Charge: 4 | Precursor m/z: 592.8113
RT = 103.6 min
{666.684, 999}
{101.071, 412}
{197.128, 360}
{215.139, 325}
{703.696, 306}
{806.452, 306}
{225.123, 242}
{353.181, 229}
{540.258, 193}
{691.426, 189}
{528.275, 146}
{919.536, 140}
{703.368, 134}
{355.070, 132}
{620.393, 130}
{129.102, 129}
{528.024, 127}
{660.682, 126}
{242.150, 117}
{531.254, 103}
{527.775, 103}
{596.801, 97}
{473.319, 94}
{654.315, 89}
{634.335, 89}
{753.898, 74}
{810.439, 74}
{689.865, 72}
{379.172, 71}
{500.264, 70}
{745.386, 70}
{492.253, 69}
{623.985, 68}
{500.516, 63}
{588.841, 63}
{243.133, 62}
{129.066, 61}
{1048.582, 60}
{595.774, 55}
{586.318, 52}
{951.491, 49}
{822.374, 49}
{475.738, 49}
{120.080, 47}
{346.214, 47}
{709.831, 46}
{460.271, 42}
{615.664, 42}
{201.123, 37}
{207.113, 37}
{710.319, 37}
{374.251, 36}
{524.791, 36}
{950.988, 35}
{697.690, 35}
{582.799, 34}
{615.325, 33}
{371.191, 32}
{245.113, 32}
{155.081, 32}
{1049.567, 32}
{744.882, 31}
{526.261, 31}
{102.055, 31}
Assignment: ELQPGSHIQSDKEIDAFVRAK
Match confidence: 99%
Calculated mass: 2367.2183 Da
Error: -0.9 ppm
Matched intensity: 65%
From protein: Choline dehydrogenase, mitochondrial (CHDH, Q8NE62)
Protein positions: 485-505
Protein's organism: Homo sapiens
Neutral mass: 2367.216 Da
Fragment annotation:
{666.684, 999} y18^3
{101.071, 412} imm Q
{197.128, 360} none
{215.139, 325} a2
{703.696, 306} none
{806.452, 306} y7
{225.123, 242} b2-H2O
{353.181, 229} b3-H2O
{540.258, 193} none
{691.426, 189} y6
{528.275, 146} none
{919.536, 140} y8
{703.368, 134} none
{355.070, 132} none
{620.393, 130} y5
{129.102, 129} y1-H2O
{528.024, 127} none
{660.682, 126} none
{242.150, 117} int(LQ)
{531.254, 103} none
{527.775, 103} none
{596.801, 97} none
{473.319, 94} y4
{654.315, 89} none
{634.335, 89} y17^3
{753.898, 74} y13^2
{810.439, 74} y14^2
{689.865, 72} y12^2
{379.172, 71} int(PGSH)
{500.264, 70} y18^4
{745.386, 70} y13-NH3^2
{492.253, 69} int(PGSHI)
{623.985, 68} none
{500.516, 63} y18^4 isotope
{588.841, 63} y10^2
{243.133, 62} b2
{129.066, 61} none
{1048.582, 60} y9
{595.774, 55} none
{586.318, 52} y15^3
{951.491, 49} y17^2 isotope
{822.374, 49} none
{475.738, 49} none
{120.080, 47} imm F
{346.214, 47} y6^2
{709.831, 46} none
{460.271, 42} y8^2
{615.664, 42} y16^3 isotope
{201.123, 37} y2-NH3
{207.113, 37} none
{710.319, 37} none
{374.251, 36} y3
{524.791, 36} y9^2
{950.988, 35} y17^2
{697.690, 35} none
{582.799, 34} none
{615.325, 33} y16^3
{371.191, 32} b3
{245.113, 32} none
{155.081, 32} int(PG)
{1049.567, 32} none
{744.882, 31} none
{526.261, 31} none
{102.055, 31} a1

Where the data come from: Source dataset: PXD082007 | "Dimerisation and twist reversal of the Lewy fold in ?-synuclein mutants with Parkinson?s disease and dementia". Biological source: Homo sapiens. Recorded for this sample: material: brain; extract: sarkosyl-insoluble fraction; method: label-free LC-MS/MS, Q Exactive Plus. Proteins were subjected to digestion with trypsin. Note that fragmentation was by HCD.